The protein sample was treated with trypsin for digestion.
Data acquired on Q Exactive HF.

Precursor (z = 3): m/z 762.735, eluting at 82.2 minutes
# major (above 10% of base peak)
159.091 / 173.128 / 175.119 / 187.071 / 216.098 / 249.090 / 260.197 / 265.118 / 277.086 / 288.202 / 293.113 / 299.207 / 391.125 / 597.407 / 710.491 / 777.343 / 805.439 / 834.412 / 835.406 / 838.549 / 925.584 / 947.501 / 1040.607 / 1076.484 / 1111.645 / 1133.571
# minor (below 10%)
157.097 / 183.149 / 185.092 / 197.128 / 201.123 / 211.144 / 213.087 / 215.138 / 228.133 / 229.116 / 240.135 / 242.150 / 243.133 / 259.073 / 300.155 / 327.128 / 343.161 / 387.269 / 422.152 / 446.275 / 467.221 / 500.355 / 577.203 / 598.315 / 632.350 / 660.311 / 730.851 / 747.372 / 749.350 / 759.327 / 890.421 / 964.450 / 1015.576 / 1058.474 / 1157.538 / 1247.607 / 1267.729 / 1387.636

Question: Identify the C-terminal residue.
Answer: R = arginine.

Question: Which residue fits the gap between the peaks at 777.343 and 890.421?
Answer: The match is leucine or isoleucine (L/I): gap 113.078, residue mass 113.084.

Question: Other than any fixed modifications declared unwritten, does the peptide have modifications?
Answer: The answer is no.

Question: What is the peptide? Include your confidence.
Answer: {"YEEGGAGLLEGVADSQLPLVLR": "99%"}

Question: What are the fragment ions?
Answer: 175.119 is y1, 288.202 is y2, 387.269 is y3, 500.355 is y4, 597.407 is y5, 299.207 is y5^2+, 710.491 is y6, 838.549 is y7, 925.584 is y8, 1040.607 is y9, 1111.645 is y10, 1267.729 is y12, 293.113 is b2, 422.152 is b3, 777.343 is b8, 890.421 is b9, 1076.484 is b11, 759.327 is b8-H2O, 1058.474 is b11-H2O, 1157.538 is b12-H2O, 265.118 is a2, 749.350 is a8, 157.097 is internal GV, 183.149 is internal LP-CO, 187.071 is internal EG, 211.144 is internal LP, 215.138 is internal LE-CO, 216.098 is internal SQ, 228.133 is internal GVA, 242.150 is internal QL, 243.133 is internal LE, 300.155 is internal LEG, 343.161 is internal GVAD
Probably co-isolated: M(+15.99)ENWLSDWWLK (2+), giving 260.197 is y2, 277.086 is b2, 391.125 is b3, 446.275 is y3, 577.203 is b4, 632.350 is y4, 834.412 is y6, 947.501 is y7, 1133.571 is y8